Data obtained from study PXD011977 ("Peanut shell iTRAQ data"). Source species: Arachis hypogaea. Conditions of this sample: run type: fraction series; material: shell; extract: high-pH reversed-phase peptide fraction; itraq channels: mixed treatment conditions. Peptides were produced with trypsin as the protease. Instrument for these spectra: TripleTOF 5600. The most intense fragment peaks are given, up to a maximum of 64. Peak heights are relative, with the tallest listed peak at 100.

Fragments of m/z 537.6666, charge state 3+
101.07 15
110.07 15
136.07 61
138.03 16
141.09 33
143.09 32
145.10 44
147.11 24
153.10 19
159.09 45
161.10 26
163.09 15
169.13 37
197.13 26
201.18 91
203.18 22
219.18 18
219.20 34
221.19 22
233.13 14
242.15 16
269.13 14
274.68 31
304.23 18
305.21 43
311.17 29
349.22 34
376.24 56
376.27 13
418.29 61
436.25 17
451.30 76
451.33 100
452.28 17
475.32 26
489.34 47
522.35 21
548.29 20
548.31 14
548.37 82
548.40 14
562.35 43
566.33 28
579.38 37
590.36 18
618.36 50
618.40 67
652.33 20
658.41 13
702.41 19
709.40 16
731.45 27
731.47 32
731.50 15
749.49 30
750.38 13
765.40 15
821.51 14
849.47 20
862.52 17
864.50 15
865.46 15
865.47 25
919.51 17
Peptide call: [iTRAQ8plex]-ALELMGIQK[iTRAQ8plex], probability 0.99
Modified residues: an iTRAQ 8-plex tag on the N-terminus and an iTRAQ 8-plex tag on K9 | Elemental formula: C58[13C]14H127N17[15N]2O19S | Precursor mass error: +5.8 ppm | Explained intensity: 22% | Bonds covered: 8 of 8 | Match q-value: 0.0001 | Source protein: Transcription factor MYC/MYB N-terminal domain-containing protein (Ahy_A05g025340, A0A445D8H2) | Protein's organism: Arachis hypogaea | Observed mass: 1609.978 Da | Residues whose order the peaks leave open: none
Matched peaks:
451.33,y1+
376.24,b1+
618.36,b3+
489.34,b2+
562.35,y2-NH3+
579.38,y2+
731.47,b4+
749.49,y4+
919.51,b6+
862.52,b5+